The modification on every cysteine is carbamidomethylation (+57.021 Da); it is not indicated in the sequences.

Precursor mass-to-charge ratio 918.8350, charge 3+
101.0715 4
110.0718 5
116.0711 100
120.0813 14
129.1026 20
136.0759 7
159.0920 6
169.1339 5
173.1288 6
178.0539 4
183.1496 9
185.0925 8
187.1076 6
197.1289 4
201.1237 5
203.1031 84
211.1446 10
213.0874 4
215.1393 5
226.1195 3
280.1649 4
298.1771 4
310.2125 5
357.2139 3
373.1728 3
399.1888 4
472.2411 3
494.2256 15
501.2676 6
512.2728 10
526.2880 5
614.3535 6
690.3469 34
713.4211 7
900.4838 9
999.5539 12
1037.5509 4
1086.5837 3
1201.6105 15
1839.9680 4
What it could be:
  KYSDPVPLVSDPLSLDIKIDGSLVSP: 0.90
Modified residues: none; Precursor mass error: +3.4 ppm; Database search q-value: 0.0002; Precursor neutral mass: 2753.483 Da
Peak annotations: 116.0711 is y1 | 203.1031 is y2 | 690.3469 is b6 | 1201.6105 is b11 | 494.2256 is b4 | 999.5539 is b9 | 211.1446 is internal-PL | 512.2728 is internal-PLVSD | 183.1496 is internal-PL-CO | 900.4838 is b8 | 185.0925 is y2-H2O | 136.0759 is immonium Y | 173.1288 is internal-LS-CO | 187.1076 is internal-VS | 526.2880 is internal-PLSLD | 169.1339 is internal-PV-CO | 201.1237 is internal-LS | 310.2125 is internal-VPL | 280.1649 is internal-PLS-H2O | 213.0874 is internal-DP | 1839.9680 is b17 | 399.1888 is internal-SDPV | 197.1289 is internal-PV | 298.1771 is internal-PLS | 357.2139 is internal-DIK | 373.1728 is internal-IDGS | 1086.5837 is b10

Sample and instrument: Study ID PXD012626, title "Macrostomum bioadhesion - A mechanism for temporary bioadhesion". The origin of the sample is Macrostomum lignano. Sample details: strain: DV1; material: tail tissue; extract: deglycosylated. The protease used was Lys-N. Run on Q Exactive, fragmented with HCD.